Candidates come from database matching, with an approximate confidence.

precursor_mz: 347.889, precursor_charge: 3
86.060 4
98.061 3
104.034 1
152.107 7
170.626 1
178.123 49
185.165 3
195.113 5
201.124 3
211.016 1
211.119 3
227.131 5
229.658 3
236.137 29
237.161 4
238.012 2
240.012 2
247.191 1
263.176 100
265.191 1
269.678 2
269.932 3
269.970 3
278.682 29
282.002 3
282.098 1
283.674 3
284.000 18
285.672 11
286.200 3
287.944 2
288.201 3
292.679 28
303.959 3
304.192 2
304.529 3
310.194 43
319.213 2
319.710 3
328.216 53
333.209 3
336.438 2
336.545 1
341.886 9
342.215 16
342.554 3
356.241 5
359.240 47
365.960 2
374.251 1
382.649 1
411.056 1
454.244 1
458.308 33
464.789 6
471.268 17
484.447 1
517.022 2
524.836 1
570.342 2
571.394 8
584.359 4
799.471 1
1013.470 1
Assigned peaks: y2+ 288.20 | y3+ 359.24 | y4+ 458.31 | y4++ 229.66 | y5+ 571.39 | y5++ 286.20 | b3+ 356.24 | b4+ 471.27 | b4++ 236.14 | b5++ 292.68 | b6++ 342.22 | b2-NH3+ 211.12 | b4-NH3+ 454.24 | b4-H2O++ 227.13 | b5-H2O++ 283.67 | b6-H2O++ 333.21 | parent-H2O+++ 341.89
Assignment: ARKDIVARL
Assignment confidence: 0.99
Calculated mass: 1040.6455 Da; Intensity explained: 35%; Bond coverage: 5 of 8; Protein's organism: Homo sapiens

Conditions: Biological source: Homo sapiens. The sample: material: peripheral blood mononuclear cells; clinical group: acute myeloid leukemia; extract: HLA-bound peptides (immunoprecipitation). Was there a digestion step? No, the peptides were measured without protease treatment. Precursor fragmentation: CID.